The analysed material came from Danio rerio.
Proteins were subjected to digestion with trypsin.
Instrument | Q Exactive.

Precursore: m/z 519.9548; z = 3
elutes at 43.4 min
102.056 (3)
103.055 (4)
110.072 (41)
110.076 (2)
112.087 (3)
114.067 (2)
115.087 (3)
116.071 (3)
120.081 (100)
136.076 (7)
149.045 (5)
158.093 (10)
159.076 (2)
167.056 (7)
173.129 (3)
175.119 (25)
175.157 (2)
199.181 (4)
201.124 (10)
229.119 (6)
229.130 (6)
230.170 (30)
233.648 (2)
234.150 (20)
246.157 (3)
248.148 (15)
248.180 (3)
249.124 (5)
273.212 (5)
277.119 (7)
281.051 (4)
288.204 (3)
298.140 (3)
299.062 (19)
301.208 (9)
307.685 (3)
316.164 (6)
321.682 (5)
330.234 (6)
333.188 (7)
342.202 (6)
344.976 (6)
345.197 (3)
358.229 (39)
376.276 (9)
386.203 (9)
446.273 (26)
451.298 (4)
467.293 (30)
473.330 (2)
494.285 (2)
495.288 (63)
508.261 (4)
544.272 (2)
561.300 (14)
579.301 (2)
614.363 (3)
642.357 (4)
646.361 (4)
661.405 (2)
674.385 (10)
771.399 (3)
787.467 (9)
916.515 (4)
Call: (tmt)-AGHFELIDISAR [0.99]
Molecular formula: C67[13C]4H113N18[15N]O20 | Theoretical neutral mass: 1556.8514 Da | Share of listed intensity explained: 80% | Bonds covered: 11 of 11 | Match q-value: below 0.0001
Identified fragments: 102.06 is E immonium; 110.07 is H immonium; 112.09 is R-NH3 immonium; 120.08 is F immonium; 158.09 is y1-NH3; 159.08 is internal-SA; 173.13 is internal-IS-CO; 175.12 is y1; 201.12 is internal-IS; 229.12 is internal-ID; 229.13 is y2-NH3; 230.17 is intact tag; 246.16 is y2; 248.15 is b3²⁺; 249.12 is internal-FE-CO; 273.21 is a1; 277.12 is internal-FE; 301.21 is b1; 316.16 is y3-NH3; 321.68 is b4²⁺; 330.23 is a2; 333.19 is y3; 342.20 is internal-LID; 358.23 is b2; 386.20 is b5²⁺; 446.27 is y4; 467.29 is a3; 495.29 is b3; 544.27 is y5-NH3; 561.30 is y5; 614.36 is a4; 642.36 is b4; 674.39 is y6; 771.40 is b5; 787.47 is y7; 916.52 is y8